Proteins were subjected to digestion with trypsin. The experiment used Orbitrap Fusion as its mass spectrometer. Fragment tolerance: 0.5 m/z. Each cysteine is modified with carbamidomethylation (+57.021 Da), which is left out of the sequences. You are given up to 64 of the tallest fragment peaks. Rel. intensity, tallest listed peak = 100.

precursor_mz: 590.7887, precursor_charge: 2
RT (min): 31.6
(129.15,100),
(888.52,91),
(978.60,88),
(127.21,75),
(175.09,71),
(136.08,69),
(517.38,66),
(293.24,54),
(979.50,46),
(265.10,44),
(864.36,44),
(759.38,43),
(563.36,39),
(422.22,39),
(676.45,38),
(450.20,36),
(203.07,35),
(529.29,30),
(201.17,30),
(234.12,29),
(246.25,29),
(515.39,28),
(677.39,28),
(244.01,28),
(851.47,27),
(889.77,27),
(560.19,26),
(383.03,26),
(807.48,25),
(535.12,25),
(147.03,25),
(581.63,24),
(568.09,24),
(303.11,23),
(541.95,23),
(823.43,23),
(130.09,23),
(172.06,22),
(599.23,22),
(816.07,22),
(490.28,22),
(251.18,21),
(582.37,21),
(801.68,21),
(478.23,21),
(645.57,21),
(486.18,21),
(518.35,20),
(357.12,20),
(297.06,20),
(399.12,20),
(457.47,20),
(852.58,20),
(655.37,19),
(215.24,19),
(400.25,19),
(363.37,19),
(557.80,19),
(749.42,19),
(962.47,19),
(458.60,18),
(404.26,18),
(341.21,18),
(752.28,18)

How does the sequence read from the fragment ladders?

Neutral precursor mass: 1179.563 Da, from m/z 590.7887 at charge 2+.

y ions in order from the C-terminus, measured from water plus a proton (19.018):
y1 147.03: +128.01 = K/Q
y2 234.12: +87.09 = S
y3 363.37: +129.25 = E
y4 450.20: +86.83 = S
y5 563.36: +113.16 = L/I
y6 676.45: +113.09 = L/I
y7 807.48: +131.03 = M
y8 864.36: +56.88 = G
y9 978.60: +114.24 = N
Spacing between the final y ion and MH+: 201.97 = possibly A + M, or D + S, or T + T (order not shown)

Partial sequence: [gap 201.97]NGMLLSES(K/Q). Mass does not tell L from I, so L stands for either.

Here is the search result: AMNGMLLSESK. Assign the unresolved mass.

- AM: calculated 202.078, observed 201.97
The whole peptide comes to 1179.563 Da, against 1179.563 measured.

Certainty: 99%
Matched peaks: 147.03 y1, 234.12 y2, 363.37 y3, 450.20 y4, 563.36 y5, 676.45 y6, 807.48 y7, 404.26 y7^2+, 864.36 y8, 978.60 y9, 203.07 b2, 129.15 y1-H2O, 357.12 b4-NH3, 175.09 a2, 581.63 prec-H2O^2+, 979.50 y9 isotope